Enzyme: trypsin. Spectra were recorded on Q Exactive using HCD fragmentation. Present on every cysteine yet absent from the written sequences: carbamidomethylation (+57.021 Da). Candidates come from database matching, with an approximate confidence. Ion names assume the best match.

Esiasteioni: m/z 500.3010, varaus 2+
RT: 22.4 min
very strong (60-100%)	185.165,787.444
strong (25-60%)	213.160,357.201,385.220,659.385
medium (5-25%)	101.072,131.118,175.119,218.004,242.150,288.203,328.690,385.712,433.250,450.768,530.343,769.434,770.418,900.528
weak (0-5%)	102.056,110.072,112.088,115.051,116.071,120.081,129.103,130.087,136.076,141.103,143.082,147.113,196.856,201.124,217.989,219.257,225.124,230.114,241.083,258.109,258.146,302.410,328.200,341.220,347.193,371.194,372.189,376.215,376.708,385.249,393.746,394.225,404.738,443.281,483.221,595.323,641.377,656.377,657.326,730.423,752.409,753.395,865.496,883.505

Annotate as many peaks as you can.
101.072 Imm-Q | 102.056 Imm-E | 112.088 Imm-R-NH3 | 175.119 y1 | 185.165 a2 | 213.160 b2 | 230.114 int(QE-CO) | 242.150 int(LQ) | 258.109 int(QE) | 288.203 y2 | 341.220 b3 | 371.194 int(LQE) | 372.189 int(EK(+114.04)) | 385.220 y5-H2O++ | 385.712 y5-NH3++ | 394.225 y5++ | 450.768 y6++ | 530.343 y3 | 641.377 y4-H2O | 659.385 y4 | 769.434 y5-H2O | 770.418 y5-NH3 | 787.444 y5 | 883.505 y6-NH3 | 900.528 y6

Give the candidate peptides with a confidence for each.
VLQEK(+114.04)LR
Probability: 99%

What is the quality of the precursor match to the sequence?
Theoretical m/z 500.3009; mass error +0.2 ppm.

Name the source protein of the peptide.
E3 ubiquitin-protein ligase MYLIP (MYLIP, Q8WY64), residues 373 to 379 (not unique: other genes encoding it, 1).